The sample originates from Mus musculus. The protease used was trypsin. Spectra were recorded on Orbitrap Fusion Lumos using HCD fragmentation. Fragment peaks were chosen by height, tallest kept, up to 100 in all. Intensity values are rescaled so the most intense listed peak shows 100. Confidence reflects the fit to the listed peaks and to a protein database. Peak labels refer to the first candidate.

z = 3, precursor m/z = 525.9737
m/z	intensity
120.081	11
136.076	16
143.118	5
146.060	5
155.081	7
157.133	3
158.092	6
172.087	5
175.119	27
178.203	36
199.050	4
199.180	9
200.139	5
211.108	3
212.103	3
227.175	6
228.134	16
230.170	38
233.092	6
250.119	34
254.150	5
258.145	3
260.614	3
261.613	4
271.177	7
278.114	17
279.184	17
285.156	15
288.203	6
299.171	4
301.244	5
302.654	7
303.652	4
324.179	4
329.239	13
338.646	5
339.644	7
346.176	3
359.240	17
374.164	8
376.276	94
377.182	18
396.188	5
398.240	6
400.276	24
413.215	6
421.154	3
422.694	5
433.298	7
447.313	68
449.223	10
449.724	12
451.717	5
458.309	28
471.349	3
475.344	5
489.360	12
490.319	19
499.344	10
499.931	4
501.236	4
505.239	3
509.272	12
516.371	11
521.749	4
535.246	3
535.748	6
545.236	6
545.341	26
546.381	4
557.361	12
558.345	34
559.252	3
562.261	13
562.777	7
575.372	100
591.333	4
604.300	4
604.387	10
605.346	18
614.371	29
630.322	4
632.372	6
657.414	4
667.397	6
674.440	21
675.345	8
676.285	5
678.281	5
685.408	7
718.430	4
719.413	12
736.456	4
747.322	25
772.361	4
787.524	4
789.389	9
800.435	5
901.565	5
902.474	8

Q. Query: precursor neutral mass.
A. Neutral mass: 1574.899 Da; formula: (m/z − 1.00728) × 3.

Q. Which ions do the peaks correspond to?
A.
y1 +K[+229.1629]: 376.276
y2 +A: 447.313
y3 +Q: 575.372
y4 +V: 674.440
y5 +L: 787.524
y6 +N: 901.565
b2 +NY: 278.114
b3 +V: 377.182
b4 +Q: 505.239
b5 +G: 562.261
b6 +I: 675.345
b7 +N: 789.389
b8 +L: 902.474
y3-H2O: 557.361
y3-NH3: 558.345
y4-NH3: 657.414
b5-NH3: 545.236
b7-NH3: 772.361
a2: 250.119
internal VQG: 285.156
internal QGI: 299.171
internal VQGI: 398.240
internal QGIN: 413.215
Imm-Y: 136.076
intact tag: 230.170

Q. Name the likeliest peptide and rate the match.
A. NYVQGINLVQAK[+229.1629] - very high, 99%

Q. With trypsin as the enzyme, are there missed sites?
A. No.

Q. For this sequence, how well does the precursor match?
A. Since the calculated m/z is 525.9734, the error works out to +0.6 ppm.